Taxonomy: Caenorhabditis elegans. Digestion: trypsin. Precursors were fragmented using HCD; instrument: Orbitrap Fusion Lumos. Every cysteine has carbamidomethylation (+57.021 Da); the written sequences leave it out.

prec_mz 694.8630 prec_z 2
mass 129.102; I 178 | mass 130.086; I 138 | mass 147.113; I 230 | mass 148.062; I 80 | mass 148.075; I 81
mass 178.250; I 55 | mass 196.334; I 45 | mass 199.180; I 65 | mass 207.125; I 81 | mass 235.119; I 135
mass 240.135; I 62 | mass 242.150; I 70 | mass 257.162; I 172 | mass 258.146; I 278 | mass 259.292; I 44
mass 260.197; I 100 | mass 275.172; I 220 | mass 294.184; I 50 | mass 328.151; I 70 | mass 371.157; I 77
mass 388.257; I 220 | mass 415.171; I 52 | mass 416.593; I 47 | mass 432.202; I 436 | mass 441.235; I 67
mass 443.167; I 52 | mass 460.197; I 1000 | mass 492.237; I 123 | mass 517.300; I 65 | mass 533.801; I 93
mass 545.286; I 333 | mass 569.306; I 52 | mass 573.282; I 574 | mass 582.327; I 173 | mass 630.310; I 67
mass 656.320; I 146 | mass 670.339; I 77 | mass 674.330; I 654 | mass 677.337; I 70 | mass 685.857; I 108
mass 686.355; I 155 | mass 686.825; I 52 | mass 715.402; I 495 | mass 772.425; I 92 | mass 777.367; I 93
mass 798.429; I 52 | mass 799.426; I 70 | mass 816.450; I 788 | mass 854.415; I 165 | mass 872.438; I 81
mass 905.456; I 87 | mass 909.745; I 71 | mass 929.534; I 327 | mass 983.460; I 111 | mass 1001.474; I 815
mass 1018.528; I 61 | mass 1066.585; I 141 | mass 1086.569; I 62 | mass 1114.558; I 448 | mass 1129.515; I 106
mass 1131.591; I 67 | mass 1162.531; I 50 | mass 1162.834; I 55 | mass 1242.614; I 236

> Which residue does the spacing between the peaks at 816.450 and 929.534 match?
Gap: 113.084 | Match: leucine or isoleucine (L/I) | Residue mass: 113.084

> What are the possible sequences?
- [Gln->pyro-Glu]-QNPHITPTELQK (confidence 0.99)

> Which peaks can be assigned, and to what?
129.10 is y1-H2O; 130.09 is y1-NH3; 147.11 is y1; 207.13 is internal-PH-CO; 235.12 is internal-PH; 242.15 is internal-LQ; 257.16 is y2-H2O; 258.15 is y2-NH3; 275.17 is y2; 328.15 is internal-PTE; 388.26 is y3; 432.20 is a4; 441.24 is internal-PTEL; 443.17 is b4-NH3; 460.20 is b4; 492.24 is b9-H2O^2; 517.30 is y4; 533.80 is y9^2; 545.29 is a5; 573.28 is b5; 582.33 is y10^2; 656.32 is b6-H2O; 674.33 is b6; 685.86 is parent-H2O^2; 686.36 is parent-NH3^2; 715.40 is y6; 799.43 is y7-NH3; 816.45 is y7; 854.42 is b8-H2O; 872.44 is b8; 929.53 is y8; 983.46 is b9-H2O; 1001.47 is b9; 1066.59 is y9; 1086.57 is a10; 1114.56 is b10; 1242.61 is b11

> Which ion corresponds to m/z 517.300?
The signal at m/z 517.300 corresponds to y4, namely the last 4 residues (ELQK), charge 1+.

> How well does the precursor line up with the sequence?
With a calculated m/z of 694.8621, the error comes to +1.3 ppm.

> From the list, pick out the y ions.
y1, y2, y3, y4, y6, y7, y8, y9 and y10.